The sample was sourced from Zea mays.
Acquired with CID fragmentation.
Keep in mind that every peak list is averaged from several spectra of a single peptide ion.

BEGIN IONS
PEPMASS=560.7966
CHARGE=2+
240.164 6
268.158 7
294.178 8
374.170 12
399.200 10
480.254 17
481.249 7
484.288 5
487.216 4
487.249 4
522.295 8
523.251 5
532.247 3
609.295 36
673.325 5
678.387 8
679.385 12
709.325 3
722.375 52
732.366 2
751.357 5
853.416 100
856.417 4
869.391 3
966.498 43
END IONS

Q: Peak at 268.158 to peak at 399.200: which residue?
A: Between the peaks lies a gap of 131.042, matching methionine (M), for which the residue mass is 131.040.

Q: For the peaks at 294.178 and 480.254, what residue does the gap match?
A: They sit 186.076 apart, and that matches tryptophan (W) (residue mass 186.079).

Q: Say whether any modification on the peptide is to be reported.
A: None.

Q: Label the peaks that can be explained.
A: 853.416: y6 | 722.375: y5 | 966.498: y7 | 609.295: y4 | 480.254: y3 | 374.170: internal-MIE | 399.200: b4 | 294.178: y2 | 481.249: y3 isotope | 268.158: b3 | 240.164: a3 | 487.249: internal-IMIE

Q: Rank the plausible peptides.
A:
  GPIMIEWFK: 99%

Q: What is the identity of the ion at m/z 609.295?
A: mz=609.295; ion=y4; description=the last 4 residues (EWFK), charge 1+

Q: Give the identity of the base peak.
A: The ion y6 gives the peak at m/z 853.416; it corresponds to the last 6 residues (MIEWFK), charge 1+.

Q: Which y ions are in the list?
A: y2, y3, y4, y5, y6 and y7.